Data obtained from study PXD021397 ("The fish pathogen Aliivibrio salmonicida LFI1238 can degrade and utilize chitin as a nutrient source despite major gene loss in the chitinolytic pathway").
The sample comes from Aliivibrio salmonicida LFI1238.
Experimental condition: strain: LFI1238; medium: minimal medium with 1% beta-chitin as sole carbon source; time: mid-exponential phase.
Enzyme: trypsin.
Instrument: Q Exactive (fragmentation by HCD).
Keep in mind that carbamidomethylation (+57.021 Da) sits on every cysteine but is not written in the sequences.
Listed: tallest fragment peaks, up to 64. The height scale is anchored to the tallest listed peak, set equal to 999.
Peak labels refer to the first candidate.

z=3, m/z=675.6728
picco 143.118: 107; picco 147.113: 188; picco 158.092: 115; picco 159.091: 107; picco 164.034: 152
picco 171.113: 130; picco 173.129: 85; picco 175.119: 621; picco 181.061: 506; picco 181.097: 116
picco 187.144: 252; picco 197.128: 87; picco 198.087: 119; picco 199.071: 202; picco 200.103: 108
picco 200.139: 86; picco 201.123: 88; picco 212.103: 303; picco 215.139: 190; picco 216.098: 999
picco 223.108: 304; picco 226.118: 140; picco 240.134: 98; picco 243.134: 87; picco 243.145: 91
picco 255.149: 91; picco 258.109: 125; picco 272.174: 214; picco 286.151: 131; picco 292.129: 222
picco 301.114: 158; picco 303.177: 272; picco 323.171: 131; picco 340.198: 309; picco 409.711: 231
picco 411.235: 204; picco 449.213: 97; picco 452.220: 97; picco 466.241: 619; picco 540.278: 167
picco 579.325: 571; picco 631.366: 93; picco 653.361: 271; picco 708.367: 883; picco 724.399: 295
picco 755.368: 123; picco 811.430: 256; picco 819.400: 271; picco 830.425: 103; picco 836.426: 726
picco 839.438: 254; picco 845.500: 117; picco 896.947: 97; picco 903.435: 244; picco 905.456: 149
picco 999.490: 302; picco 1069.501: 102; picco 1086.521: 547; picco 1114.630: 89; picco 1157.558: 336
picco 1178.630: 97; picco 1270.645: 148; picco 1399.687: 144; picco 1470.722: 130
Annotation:
175.119: y1
303.177: y2
466.241: y3
579.325: y4
708.367: y5
836.426: y6
999.490: y7
1086.521: y8
1157.558: y9
1270.645: y10
1399.687: y11
1470.722: y12
905.456: y15++
216.098: b2
755.368: b7
158.092: y1-NH3
286.151: y2-NH3
449.213: y3-NH3
819.400: y6-NH3
409.711: y6-H2O++
1069.501: y8-NH3
896.947: y15-NH3++
198.087: b2-H2O
199.071: b2-NH3
200.139: KA internal
212.103: PN internal
215.139: EL-CO internal
226.118: QP internal
243.134: EL internal
243.145: NK internal
258.109: QE internal
292.129: YQ internal
340.198: PNK internal
411.235: PNKA internal
540.278: PNKAE internal
653.361: PNKAEL internal
Shortlist:
- SQPNKAELASYQELYQR (99%)
Elemental formula: C88H137N25O30
Precursor mass error: +0.1 ppm
Intensity explained: 69%
Bonds covered: 13 of 16
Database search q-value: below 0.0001
Protein's organism: Aliivibrio salmonicida
Observed mass: 2023.997 Da
Order not fixed by the main ion series: S1-Q2, P3-K5